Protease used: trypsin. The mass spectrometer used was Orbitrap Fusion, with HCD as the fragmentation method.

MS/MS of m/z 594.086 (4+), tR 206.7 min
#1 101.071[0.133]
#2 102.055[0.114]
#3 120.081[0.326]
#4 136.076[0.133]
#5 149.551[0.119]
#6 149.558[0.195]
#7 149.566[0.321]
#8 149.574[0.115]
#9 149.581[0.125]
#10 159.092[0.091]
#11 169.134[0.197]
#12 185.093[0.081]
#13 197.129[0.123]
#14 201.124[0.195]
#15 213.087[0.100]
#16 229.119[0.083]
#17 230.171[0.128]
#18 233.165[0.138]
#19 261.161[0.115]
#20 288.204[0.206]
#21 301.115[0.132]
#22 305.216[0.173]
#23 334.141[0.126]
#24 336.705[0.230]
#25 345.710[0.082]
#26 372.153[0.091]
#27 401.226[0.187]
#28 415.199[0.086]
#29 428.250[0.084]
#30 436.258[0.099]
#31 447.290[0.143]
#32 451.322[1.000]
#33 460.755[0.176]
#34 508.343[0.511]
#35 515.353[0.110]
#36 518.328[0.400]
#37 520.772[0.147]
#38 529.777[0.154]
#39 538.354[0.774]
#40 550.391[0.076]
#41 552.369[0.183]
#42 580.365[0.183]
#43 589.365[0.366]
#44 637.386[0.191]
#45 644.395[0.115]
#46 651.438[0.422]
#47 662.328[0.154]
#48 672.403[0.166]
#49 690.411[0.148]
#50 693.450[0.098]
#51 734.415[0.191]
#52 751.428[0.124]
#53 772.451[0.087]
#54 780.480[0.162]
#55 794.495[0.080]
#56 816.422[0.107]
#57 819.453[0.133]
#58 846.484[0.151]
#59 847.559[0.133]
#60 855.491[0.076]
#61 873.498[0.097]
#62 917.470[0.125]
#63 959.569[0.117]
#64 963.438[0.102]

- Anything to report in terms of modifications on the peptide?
  Yes. To report: a TMTpro tag on the N-terminus and a TMTpro tag on K18.

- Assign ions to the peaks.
  102.055: E immonium
120.081: F immonium
305.216: tag ion
334.141: internal FAD
447.290: b2+
451.322: y1+
518.328: b3+
538.354: y2+
589.365: b4+
651.438: y3+
672.403: b5-H2O+
690.411: b5+
819.453: b6+
847.559: y5+

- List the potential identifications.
  [TMTpro]-AAAATETSSVFADPVISK[TMTpro] [99%]

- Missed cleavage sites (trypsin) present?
  Missed sites: 0.